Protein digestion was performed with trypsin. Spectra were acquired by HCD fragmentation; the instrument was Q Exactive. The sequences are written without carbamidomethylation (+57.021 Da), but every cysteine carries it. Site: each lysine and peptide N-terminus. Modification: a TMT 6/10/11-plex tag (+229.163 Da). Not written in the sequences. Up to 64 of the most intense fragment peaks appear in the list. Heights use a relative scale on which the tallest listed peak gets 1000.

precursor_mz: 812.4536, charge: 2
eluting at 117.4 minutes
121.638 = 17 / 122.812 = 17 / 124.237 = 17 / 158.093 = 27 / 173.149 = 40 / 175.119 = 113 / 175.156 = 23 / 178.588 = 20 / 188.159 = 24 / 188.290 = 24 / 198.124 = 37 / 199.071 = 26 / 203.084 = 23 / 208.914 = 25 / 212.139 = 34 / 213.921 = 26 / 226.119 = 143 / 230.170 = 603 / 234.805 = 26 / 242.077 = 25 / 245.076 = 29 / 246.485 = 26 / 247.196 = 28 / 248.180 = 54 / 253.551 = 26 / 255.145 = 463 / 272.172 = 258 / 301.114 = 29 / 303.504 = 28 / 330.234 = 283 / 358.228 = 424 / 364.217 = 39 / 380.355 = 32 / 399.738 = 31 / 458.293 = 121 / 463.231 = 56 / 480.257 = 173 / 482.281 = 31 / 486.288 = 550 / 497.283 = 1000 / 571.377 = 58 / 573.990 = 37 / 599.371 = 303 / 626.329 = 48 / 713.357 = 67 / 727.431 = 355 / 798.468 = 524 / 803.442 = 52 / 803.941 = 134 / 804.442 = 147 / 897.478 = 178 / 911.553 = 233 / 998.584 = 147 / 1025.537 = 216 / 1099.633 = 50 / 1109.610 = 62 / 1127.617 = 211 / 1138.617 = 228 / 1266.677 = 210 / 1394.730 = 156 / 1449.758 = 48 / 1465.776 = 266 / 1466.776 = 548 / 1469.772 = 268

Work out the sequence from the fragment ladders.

Since the precursor at m/z 812.4536 has charge 2+, its neutral mass is 1622.893 Da.

From a start of water plus a proton (19.018), the y ions read from the C-terminal end:
y1 175.119: +156.101 = R
y2 272.172: +97.053 = P
y4 497.283: +225.111 = a gap, perhaps P + Q
y5 626.329: +129.046 = E
y6 713.357: +87.028 = S
y8 897.478: +184.121 = a gap, perhaps A + L/I
y9 1025.537: +128.059 = Q
y10 1138.617: +113.080 = L/I
y11 1266.677: +128.060 = Q
Between the last y ion and the whole peptide (MH+): 357.22 = Q with the terminal +229.16

Beginning at a proton (1.007), read the b ions from the N-terminus:
b1 358.228: +357.221 = Q with the terminal +229.16
b2 486.288: +128.060 = Q
b3 599.371: +113.083 = L/I
b4 727.431: +128.060 = Q
b5 798.468: +71.037 = A
b6 911.553: +113.085 = L/I
b7 998.584: +87.031 = S
b8 1127.617: +129.033 = E

The steps fix QQLQALSE[gap 225.111]PR, where a mass stands for residues that they leave open. Leu and Ile weigh the same, so both are written L.

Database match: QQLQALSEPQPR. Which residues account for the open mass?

PQ weighs 225.111, for the gap of 225.111.
Calculated mass 1622.894 Da; observed 1622.893 Da.

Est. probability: 0.99
Fragment assignments: 158.093 (y_1-NH3), 175.119 (y_1), 198.124 (internal PQ-CO), 226.119 (internal PQ), 230.170 (whole tag), 255.145 (y_2-NH3), 272.172 (y_2), 330.234 (a_1), 358.228 (b_1), 458.293 (a_2), 480.257 (y_4-NH3), 486.288 (b_2), 497.283 (y_4), 571.377 (a_3), 599.371 (b_3), 626.329 (y_5), 713.357 (y_6), 727.431 (b_4), 798.468 (b_5), 803.442 (precursor-H2O^2), 803.941 (precursor-NH3^2), 804.442 (precursor-NH3^2 13C), 897.478 (y_8), 911.553 (b_6), 998.584 (b_7), 1025.537 (y_9), 1099.633 (a_8), 1109.610 (b_8-H2O), 1127.617 (b_8), 1138.617 (y_10), 1266.677 (y_11)